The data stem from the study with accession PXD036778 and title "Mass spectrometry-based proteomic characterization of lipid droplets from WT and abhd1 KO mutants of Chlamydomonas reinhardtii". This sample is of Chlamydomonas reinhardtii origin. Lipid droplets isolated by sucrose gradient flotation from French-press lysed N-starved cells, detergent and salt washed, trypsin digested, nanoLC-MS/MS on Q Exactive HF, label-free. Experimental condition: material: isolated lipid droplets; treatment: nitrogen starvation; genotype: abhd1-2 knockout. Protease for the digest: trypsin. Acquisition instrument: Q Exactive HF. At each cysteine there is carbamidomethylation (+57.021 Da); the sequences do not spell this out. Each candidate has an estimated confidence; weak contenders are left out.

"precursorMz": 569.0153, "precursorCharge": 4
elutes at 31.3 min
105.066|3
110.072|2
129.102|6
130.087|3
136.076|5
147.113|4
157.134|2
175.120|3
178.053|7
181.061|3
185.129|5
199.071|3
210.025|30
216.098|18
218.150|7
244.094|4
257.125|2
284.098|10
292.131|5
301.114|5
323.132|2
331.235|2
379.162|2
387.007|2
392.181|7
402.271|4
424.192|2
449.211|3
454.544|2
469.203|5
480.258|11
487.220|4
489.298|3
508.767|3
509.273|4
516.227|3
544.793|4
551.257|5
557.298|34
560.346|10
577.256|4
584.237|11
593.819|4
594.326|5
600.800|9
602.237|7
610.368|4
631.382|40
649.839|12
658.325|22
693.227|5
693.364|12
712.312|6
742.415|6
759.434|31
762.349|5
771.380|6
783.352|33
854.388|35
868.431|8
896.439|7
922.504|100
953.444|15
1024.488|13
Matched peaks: {"y11(2+)": 557.298, "y13(2+)": 658.325, "y9(2+)": 480.258, "b6-H2O": 584.237, "y2": 218.150, "b6": 602.237, "y1-H2O": 129.102, "b5-H2O": 469.203, "internal-GQD": 301.114, "y1": 147.113, "y10(2+)+i": 509.273, "y6": 610.368, "y4": 402.271, "b5": 487.220, "y10(2+)": 508.767, "y1-NH3": 130.087, "y3": 331.235, "Imm-H": 110.072, "internal-AGQ": 257.125}
Candidates: {"ETAGQDLNEDSPGPHDHAAIAK": "very high, 99%"}
Modifications: none
Elemental formula: C94H145N29O37
Intensity explained: 22%
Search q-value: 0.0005
Precursor neutral mass: 2272.032 Da
Another precursor seems to contribute: SQYQAASAAIK (2+), giving b2 216.098, b3 379.162, y6 560.346, y7 631.382, y8 759.434, y9 922.504